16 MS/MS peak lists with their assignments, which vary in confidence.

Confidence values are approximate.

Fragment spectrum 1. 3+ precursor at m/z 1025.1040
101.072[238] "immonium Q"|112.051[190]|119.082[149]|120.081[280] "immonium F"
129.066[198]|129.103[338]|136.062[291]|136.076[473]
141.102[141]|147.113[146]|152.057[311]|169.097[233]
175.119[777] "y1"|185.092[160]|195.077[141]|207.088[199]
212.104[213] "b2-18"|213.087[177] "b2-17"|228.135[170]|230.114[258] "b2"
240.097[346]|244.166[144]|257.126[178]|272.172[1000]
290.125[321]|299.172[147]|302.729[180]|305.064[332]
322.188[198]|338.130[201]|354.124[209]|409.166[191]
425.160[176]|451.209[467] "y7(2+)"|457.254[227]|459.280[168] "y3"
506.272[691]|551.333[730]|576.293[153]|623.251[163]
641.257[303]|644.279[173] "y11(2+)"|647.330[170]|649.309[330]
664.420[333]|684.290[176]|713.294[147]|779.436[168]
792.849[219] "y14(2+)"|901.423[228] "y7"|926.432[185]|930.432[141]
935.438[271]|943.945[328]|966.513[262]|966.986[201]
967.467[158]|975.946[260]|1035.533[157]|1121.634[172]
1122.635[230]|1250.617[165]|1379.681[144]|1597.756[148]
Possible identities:
1. TQT(ph)PFDNSTTALMPEAPSSDPDDDQRR via the M+1 peak | 50%
2. another sequence or form | 50%

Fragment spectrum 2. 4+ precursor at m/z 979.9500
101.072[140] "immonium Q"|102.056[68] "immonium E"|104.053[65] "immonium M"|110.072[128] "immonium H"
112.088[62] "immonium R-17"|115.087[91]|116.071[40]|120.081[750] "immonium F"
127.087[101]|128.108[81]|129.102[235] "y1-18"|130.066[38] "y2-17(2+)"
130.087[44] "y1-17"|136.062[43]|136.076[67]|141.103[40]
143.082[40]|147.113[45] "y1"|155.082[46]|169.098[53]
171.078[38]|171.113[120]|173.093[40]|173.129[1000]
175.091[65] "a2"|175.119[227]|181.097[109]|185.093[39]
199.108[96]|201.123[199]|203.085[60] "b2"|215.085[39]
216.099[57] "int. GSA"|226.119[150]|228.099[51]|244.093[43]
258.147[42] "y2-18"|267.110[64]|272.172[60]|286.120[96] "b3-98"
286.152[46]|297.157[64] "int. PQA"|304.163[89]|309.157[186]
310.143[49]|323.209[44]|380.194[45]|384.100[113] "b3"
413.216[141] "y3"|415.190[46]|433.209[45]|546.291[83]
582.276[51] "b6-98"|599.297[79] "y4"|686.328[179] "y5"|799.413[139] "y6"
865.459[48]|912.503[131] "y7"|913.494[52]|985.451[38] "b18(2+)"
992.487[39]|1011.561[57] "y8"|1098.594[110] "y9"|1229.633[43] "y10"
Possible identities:
1. AMT(ph)PQATGFSQVSQRPMAANESTGSAMSVLLSWHEK via the M+1 peak | 55%
2. AMT(ph)PQATGFSQVSQRPMAAN(deam)ESTGSAMSVLLSWHEK | 20%
3. another sequence or form | 25%
Either deamidation, or the instrument picked a heavier isotope.

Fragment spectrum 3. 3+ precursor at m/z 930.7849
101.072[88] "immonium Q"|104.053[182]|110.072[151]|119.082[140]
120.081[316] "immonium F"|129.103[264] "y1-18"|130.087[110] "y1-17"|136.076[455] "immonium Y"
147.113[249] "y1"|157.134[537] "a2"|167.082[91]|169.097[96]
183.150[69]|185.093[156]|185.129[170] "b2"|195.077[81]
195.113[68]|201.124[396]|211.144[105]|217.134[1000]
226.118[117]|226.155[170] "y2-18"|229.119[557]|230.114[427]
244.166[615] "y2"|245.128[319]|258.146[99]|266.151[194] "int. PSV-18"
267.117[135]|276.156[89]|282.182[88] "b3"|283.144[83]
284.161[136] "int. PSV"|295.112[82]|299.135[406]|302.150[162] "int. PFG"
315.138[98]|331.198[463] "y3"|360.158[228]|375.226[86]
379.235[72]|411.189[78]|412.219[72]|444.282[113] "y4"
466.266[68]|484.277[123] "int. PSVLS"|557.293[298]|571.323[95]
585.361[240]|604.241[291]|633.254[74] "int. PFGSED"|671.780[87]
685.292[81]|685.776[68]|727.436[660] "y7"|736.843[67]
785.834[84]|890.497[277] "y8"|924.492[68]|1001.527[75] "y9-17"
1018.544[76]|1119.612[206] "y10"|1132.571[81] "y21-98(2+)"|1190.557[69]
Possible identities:
1. ALPFGSEDARS(ph)PTYVTQYPSVLSPK | 45%
2. ALPFGS(ph)EDARSPTYVTQYPSVLSPK | 25%
3. ALPFGSEDARSPT(ph)YVTQYPSVLSPK | 15%
4. another sequence or form | 15%
The peaks do not settle the modification site.

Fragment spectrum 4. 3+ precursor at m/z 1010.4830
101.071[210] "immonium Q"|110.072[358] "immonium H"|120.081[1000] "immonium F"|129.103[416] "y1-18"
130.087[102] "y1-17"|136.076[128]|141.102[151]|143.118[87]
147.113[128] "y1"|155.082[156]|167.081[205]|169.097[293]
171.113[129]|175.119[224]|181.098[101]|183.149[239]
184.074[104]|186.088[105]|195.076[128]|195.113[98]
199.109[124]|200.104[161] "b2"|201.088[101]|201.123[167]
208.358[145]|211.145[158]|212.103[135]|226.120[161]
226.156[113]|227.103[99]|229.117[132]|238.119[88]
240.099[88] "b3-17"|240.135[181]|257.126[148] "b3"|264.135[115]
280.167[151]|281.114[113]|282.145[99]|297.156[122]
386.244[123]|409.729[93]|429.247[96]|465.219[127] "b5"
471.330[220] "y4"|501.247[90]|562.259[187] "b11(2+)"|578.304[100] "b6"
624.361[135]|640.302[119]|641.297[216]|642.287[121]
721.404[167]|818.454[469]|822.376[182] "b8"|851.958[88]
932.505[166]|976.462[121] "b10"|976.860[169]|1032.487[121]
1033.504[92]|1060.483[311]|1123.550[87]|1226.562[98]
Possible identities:
1. AQGHAIEDPGFAQ(deam)VAEQTDAPIET(ph)PKVK via the M+1 peak | 30%
2. AQGHAIEDPGFAQVAEQTDAPIET(ph)PKVK via the M+2 peak | 25%
3. AQGHAIEDPGFAQVAEQ(deam)TDAPIET(ph)PKVK via the M+1 peak | 20%
4. another sequence or form | 25%
Either deamidation, or the instrument picked a heavier isotope.

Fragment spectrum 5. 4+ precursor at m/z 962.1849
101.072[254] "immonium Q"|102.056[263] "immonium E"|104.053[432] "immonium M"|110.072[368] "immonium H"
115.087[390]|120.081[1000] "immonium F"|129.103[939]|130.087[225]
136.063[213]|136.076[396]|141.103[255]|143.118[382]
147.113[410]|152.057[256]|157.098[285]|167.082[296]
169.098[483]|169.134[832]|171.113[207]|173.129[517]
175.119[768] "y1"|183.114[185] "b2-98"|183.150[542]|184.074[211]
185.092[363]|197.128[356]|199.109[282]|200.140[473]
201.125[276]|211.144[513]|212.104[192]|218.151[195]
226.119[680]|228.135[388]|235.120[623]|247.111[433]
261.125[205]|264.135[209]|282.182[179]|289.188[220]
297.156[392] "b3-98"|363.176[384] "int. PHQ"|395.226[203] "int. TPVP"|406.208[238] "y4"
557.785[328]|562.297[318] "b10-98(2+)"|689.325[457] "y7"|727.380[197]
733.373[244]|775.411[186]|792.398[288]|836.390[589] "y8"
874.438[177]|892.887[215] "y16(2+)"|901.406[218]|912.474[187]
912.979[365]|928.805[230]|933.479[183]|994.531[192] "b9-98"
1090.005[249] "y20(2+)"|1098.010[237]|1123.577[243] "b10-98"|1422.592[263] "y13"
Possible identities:
1. S(ph)LNVVRDEVEM(ox)TPVPSPLPHQPNEMDFPGEGSSR via the M+2 peak | 85%
2. another sequence or form | 15%
Modifications: phosphorylation on S1 and oxidation on M11
Molecular formula: C160H252N45O59PS2
Intensity explained: 31%
Bond coverage: 7 of 33

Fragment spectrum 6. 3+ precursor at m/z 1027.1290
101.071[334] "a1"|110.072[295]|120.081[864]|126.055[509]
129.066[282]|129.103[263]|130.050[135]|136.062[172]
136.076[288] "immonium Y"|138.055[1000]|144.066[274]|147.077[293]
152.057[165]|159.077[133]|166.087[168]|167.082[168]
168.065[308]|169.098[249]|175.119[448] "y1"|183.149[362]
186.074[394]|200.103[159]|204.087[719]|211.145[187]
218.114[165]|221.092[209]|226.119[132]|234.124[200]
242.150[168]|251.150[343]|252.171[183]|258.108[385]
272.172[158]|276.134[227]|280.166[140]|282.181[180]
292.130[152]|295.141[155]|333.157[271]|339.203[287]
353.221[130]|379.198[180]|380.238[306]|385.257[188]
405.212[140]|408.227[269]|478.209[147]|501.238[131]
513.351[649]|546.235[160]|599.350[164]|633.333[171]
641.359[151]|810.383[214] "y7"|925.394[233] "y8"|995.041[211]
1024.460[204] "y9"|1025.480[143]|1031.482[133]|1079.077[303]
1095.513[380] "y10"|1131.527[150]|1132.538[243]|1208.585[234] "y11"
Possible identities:
1. QNS(ph)TATKEPSVAGT(ph)PLQIAVDSAQEYGR via the M+1 peak | 15%
2. QNST(ph)ATKEPSVAGT(ph)PLQIAVDSAQEYGR via the M+1 peak | 10%
3. QNS(ph)TATKEPS(ph)VAGTPLQIAVDSAQEYGR via the M+1 peak | 5%
4. QNSTAT(ph)KEPSVAGT(ph)PLQIAVDSAQEYGR via the M+1 peak | 5%
5. another sequence or form | 65%
The peaks do not settle the modification site.

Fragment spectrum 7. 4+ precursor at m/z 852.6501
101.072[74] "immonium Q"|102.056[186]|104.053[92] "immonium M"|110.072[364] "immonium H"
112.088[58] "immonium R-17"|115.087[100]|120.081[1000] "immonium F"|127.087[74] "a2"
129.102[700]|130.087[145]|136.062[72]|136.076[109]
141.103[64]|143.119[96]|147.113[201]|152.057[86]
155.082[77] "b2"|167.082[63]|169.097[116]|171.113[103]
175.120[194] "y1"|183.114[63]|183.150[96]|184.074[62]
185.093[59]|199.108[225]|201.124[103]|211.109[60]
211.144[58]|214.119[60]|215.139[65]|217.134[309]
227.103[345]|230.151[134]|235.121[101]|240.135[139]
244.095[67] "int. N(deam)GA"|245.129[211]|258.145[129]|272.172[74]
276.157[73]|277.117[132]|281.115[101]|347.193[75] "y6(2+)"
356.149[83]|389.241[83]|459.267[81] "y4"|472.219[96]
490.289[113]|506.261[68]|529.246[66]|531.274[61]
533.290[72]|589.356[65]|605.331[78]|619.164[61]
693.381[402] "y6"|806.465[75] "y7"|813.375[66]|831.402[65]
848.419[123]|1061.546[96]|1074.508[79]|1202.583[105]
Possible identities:
1. GPN(deam)GALPHRPNSFAGAMGGS(ph)AVDDMLLPHGQVR | 45%
2. GPNGALPHRPN(deam)SFAGAMGGS(ph)AVDDMLLPHGQVR | 5%
3. another sequence or form | 50%

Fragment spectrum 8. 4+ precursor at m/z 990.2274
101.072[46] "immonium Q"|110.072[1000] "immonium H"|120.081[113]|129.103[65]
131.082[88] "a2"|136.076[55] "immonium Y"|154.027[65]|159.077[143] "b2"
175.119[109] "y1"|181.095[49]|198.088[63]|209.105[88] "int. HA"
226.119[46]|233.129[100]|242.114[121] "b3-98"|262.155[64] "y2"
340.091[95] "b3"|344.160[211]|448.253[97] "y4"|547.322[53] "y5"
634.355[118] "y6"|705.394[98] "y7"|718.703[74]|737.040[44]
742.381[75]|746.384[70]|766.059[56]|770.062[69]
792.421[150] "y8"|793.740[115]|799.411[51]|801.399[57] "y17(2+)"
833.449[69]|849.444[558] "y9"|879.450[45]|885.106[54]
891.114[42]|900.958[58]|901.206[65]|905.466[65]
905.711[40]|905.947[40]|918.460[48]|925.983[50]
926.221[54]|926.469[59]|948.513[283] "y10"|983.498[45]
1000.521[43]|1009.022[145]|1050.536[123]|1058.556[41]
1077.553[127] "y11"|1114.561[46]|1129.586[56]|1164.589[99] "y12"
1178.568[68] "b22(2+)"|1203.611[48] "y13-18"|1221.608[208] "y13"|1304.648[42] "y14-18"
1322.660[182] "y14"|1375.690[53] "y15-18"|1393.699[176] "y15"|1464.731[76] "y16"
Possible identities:
1. SAT(ph)PYGQNHAGSAIPRPVLETQHAATGSEVGSASVSVSR via the M+1 peak | 75%
2. S(ph)ATPYGQNHAGSAIPRPVLETQHAATGSEVGSASVSVSR via the M+1 peak | 5%
3. another sequence or form | 20%
The peaks do not settle the modification site.

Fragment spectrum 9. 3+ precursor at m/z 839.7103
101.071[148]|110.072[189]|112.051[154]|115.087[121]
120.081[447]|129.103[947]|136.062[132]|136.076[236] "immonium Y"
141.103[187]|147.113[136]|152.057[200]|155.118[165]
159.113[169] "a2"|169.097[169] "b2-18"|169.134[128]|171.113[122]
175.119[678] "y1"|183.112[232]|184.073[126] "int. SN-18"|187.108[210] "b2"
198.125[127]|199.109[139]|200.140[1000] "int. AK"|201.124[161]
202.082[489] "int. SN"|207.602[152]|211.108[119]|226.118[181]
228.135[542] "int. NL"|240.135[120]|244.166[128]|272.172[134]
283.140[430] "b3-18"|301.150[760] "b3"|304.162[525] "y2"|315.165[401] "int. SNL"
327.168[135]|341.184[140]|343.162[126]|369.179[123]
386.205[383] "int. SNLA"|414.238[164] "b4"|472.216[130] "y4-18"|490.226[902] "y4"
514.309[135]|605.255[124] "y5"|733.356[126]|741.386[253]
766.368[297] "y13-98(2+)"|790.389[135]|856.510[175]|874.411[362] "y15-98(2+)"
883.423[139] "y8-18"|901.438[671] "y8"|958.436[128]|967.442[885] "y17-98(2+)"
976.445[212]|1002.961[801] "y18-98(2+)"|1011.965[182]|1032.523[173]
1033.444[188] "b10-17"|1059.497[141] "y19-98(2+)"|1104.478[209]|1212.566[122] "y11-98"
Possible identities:
1. VSNLAGESEYRPMT(ph)PAKDGEER via the M+1 peak | 99%
Modifications: phosphorylation on T14
Molecular formula: C101H163N30O41PS
Intensity explained: 62%
Bond coverage: 8 of 21

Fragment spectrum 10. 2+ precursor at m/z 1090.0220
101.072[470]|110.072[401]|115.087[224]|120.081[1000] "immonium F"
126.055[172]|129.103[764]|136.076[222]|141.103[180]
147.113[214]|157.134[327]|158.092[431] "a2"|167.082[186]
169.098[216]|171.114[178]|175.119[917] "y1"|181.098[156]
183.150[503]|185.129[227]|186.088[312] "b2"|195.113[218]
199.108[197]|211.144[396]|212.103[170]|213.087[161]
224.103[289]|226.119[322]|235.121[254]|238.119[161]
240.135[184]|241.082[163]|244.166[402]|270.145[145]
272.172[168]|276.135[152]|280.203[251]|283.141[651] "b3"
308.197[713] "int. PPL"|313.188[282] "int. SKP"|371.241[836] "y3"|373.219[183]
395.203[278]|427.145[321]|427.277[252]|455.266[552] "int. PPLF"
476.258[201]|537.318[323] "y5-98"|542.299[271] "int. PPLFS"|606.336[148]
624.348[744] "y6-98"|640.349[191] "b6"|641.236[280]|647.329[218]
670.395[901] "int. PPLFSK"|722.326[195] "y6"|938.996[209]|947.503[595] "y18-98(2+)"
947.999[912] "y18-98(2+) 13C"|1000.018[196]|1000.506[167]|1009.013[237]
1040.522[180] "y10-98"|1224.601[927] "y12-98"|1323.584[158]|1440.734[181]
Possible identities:
1. NAPPLFSKPSGPFDSPS(ph)PVR via the M+2 peak | 85%
2. another sequence or form | 15%
Modifications: phosphorylation on S17
Molecular formula: C96H146N25O31P
Intensity explained: 50%
Bond coverage: 6 of 19

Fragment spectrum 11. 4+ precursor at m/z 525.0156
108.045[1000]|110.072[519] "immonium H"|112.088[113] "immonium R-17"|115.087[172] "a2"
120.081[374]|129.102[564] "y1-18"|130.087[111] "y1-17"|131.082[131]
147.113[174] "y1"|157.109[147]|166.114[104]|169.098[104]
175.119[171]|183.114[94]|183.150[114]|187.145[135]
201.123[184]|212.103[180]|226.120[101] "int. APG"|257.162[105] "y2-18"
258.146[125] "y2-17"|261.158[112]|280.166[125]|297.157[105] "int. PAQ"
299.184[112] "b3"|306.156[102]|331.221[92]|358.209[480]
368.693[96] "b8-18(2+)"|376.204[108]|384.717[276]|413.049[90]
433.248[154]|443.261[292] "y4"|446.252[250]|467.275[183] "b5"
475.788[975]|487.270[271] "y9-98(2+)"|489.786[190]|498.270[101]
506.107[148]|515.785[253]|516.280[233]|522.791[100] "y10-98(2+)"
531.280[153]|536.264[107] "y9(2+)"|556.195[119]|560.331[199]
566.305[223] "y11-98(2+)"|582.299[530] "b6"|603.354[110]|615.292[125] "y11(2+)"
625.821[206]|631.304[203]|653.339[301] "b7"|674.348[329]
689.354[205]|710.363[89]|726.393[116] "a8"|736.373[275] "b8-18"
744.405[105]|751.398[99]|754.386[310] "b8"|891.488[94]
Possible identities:
1. AARPADATISAPGRHT(ph)PAQK via the M+1 peak | 98%
Modifications: phosphorylation on T16
Molecular formula: C85H143N30O30P
Intensity explained: 38%
Bond coverage: 9 of 19

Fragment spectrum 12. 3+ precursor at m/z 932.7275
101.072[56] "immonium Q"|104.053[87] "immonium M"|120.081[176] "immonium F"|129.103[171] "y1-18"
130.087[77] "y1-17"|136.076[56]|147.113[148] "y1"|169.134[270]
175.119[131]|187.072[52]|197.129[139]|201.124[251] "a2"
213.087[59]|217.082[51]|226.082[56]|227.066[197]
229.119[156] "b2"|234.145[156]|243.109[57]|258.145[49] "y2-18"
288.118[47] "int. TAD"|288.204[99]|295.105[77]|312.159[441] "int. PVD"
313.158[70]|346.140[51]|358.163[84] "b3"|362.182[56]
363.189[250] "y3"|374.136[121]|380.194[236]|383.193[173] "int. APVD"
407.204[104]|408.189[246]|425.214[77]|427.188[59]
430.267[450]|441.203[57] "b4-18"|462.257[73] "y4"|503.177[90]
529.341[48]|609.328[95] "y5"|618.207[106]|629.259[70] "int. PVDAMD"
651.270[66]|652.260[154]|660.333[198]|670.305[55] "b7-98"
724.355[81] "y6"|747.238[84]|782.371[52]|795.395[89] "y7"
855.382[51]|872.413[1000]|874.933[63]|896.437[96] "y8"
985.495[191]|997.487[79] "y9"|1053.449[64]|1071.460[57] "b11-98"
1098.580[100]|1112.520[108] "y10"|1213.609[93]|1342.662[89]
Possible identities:
1. DLETAS(ph)AQDSAPVDAMDTTADFVSEK via the M+2 peak | 40%
2. DLETASAQDS(ph)APVDAMDTTADFVSEK via the M+2 peak | 35%
3. DLET(ph)ASAQDSAPVDAMDTTADFVSEK via the M+2 peak | 20%
The peaks do not settle the modification site.

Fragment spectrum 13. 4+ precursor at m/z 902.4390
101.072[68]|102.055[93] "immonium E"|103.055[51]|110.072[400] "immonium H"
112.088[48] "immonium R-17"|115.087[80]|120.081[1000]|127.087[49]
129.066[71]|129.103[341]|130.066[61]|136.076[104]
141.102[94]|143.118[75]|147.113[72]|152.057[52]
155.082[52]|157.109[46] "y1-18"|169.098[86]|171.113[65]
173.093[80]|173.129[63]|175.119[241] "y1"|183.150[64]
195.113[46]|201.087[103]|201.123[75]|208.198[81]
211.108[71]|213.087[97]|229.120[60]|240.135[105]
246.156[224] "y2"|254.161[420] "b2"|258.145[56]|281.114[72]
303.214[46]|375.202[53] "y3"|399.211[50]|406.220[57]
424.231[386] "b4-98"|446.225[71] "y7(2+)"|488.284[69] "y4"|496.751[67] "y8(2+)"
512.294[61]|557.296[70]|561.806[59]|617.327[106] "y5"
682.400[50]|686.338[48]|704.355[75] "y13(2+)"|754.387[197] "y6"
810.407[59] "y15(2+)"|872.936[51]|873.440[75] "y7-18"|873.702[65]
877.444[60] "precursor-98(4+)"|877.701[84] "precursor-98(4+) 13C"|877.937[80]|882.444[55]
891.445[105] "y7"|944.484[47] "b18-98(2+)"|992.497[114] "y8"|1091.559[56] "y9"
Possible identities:
1. RPST(ph)PGGRPIPMTVVEETPDSTGAVTHHEIEAR via the M+2 peak | 55%
2. RPS(ph)TPGGRPIPMTVVEETPDSTGAVTHHEIEAR via the M+2 peak | 35%
3. another sequence or form | 10%
The peaks do not settle the modification site.

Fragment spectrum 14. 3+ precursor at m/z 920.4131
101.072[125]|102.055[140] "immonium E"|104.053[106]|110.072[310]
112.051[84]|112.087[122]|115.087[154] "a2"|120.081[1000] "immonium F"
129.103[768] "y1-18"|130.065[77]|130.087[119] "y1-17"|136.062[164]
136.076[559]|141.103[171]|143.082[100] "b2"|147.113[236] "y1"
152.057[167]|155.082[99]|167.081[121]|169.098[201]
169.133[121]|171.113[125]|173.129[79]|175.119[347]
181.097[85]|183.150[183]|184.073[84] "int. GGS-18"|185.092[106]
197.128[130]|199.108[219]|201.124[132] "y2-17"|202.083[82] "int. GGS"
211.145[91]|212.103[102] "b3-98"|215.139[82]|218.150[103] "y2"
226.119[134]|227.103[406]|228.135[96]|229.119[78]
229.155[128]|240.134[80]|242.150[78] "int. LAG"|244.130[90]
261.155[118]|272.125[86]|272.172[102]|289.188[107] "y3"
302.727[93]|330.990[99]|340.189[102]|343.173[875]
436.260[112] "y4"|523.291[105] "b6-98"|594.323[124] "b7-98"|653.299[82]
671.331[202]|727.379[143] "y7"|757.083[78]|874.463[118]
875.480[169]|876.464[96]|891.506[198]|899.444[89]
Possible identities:
1. AAS(ph)PTLAGSNLDEGGSNGGFFGSFFAAK via the M+2 peak | 65%
2. AASPT(ph)LAGSNLDEGGSNGGFFGSFFAAK via the M+2 peak | 15%
3. AASPTLAGSNLDEGGS(ph)NGGFFGSFFAAK via the M+2 peak | 5%
4. another sequence or form | 15%
The peaks do not settle the modification site.

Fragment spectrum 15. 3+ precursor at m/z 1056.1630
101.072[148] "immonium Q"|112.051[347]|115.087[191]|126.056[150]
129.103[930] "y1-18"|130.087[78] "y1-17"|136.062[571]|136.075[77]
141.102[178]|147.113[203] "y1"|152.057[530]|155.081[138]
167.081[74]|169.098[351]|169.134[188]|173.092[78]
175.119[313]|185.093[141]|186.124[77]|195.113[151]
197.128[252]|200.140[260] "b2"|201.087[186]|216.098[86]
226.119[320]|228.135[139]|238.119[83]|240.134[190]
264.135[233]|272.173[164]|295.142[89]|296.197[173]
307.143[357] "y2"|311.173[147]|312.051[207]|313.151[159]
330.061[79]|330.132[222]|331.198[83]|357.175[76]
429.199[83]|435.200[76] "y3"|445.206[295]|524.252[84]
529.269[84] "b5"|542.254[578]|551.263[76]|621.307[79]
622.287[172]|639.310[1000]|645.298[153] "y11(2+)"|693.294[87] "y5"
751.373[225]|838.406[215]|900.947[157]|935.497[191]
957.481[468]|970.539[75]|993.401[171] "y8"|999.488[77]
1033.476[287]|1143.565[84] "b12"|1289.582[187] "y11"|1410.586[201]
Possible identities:
1. AKAEEVQGSATAPVVLASS(ph)PAKNADEEQC(cam)K via the M+1 peak | 70%
2. AKAEEVQGSATAPVVLAS(ph)SPAKNADEEQC(cam)K via the M+1 peak | 20%
The peaks do not settle the modification site.

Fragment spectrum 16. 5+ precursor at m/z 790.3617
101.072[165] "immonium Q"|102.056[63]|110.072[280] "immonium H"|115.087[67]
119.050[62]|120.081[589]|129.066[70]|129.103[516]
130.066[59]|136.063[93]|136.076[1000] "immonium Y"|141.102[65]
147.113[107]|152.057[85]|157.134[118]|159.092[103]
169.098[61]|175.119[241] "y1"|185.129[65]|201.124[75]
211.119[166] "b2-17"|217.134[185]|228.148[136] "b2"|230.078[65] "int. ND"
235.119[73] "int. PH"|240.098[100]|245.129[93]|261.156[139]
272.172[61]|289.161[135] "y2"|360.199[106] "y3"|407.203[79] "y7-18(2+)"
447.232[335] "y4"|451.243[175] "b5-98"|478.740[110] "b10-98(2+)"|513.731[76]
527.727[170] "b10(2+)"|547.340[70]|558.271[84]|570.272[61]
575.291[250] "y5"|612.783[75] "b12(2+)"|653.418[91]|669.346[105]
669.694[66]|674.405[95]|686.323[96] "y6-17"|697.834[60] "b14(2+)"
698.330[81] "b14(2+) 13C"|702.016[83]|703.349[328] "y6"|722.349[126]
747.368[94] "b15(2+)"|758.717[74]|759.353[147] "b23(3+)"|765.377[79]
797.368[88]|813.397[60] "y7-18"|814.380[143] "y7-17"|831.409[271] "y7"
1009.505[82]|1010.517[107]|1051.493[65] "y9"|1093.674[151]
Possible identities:
1. ARPGS(ph)PSSPHIGLGVMSPTHDGGIYNDNGYQQQSANR via the M+2 peak | 55%
2. ARPGSPSS(ph)PHIGLGVMSPTHDGGIYNDNGYQQQSANR via the M+2 peak | 20%
3. ARPGSPS(ph)SPHIGLGVMSPTHDGGIYNDNGYQQQSANR via the M+2 peak | 5%
4. another sequence or form | 20%
The peaks do not settle the modification site.

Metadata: Sample origin: Neurospora crassa. Enzyme: trypsin. The instrument was Q Exactive.